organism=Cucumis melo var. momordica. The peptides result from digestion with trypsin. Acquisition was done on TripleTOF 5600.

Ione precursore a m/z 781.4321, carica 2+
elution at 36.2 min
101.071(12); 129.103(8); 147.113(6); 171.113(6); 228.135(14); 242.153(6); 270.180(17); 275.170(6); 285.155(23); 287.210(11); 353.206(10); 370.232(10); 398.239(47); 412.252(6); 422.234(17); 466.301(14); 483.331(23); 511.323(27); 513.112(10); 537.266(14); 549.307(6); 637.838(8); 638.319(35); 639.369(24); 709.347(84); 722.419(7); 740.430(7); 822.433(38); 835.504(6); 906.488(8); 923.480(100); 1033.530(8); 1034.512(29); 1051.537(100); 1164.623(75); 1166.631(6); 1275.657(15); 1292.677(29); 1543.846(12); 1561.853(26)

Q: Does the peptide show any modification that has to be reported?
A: No, none to report.

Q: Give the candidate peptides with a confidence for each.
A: {"LGVQLQTIATDFQK": 0.99}

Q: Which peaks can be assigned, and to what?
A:
imm(Q) 101.071
y1-H2O 129.103
y1 147.113
b2 171.113
int(VQ) 228.135
b3 270.180
y2 275.170
int(GVQ) 285.155
b4 398.239
y3 422.234
a5 483.331
b5 511.323
y4 537.266
y11-H2O 2+ 637.838
y5 638.319
y6 709.347
b7-H2O 722.419
b7 740.430
y7 822.433
b8-H2O 835.504
y8 923.480
y9-H2O 1033.530
y9-NH3 1034.512
y9 1051.537
y10 1164.623
y11-NH3 1275.657
y11 1292.677
parent 1561.853

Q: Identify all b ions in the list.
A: b2, b3, b4, b5 and b7.

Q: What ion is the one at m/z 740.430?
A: m/z: 740.430 | Ion: b7 | Description: the first 7 residues (LGVQLQT), charge 1+

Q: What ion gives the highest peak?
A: The ion y9 accounts for m/z 1051.537: the last 9 residues (QTIATDFQK), charge 1+.